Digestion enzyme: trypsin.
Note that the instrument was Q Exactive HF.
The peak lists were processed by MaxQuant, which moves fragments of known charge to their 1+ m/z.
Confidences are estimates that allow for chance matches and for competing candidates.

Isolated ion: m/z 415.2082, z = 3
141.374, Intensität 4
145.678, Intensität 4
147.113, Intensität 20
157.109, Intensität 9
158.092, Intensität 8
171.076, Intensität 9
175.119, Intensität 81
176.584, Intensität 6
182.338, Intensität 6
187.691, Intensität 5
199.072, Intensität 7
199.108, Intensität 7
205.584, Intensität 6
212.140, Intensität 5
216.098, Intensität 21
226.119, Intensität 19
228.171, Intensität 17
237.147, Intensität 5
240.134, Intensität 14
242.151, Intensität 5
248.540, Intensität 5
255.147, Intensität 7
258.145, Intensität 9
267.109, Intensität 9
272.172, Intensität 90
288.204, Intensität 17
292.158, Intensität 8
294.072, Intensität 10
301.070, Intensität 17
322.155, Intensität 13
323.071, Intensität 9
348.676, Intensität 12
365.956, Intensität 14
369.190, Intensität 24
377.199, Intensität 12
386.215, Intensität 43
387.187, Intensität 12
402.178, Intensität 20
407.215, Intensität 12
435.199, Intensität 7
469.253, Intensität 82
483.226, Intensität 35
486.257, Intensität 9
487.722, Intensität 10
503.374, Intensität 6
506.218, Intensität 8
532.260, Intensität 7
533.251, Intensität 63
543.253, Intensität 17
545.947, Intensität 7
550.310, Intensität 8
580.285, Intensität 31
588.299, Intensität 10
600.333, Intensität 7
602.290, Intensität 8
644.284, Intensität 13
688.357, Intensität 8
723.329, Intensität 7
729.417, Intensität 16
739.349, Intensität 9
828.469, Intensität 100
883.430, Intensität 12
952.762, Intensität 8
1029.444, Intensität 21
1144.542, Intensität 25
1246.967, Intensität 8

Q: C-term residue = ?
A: Arginine, symbol R.

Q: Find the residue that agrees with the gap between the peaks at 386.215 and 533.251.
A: The gap amounts to 147.036; the matching residue is methionine (M) with oxidation at residue mass 147.035.

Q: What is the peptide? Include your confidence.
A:
  VKEEPQM(+15.99)NPR [near certain, 99%]

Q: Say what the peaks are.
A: 272.172 is y2+ | 469.253 is y4-CH4SO+ | 175.119 is y1+ | 533.251 is y4+ | 386.215 is y3+ | 1144.542 is y9+ | 369.190 is y3-NH3+ | 228.171 is b2+ | 644.284 is y5-NH3+ | 387.187 is internal KEE | 486.257 is b4+ | 157.109 is y1-H2O+ | 292.158 is b5++ | 158.092 is y1-NH3+ | 255.147 is y2-NH3+ | 435.199 is y7-H2O++

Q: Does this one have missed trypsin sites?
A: Yes; the enzyme missed 1, after K2.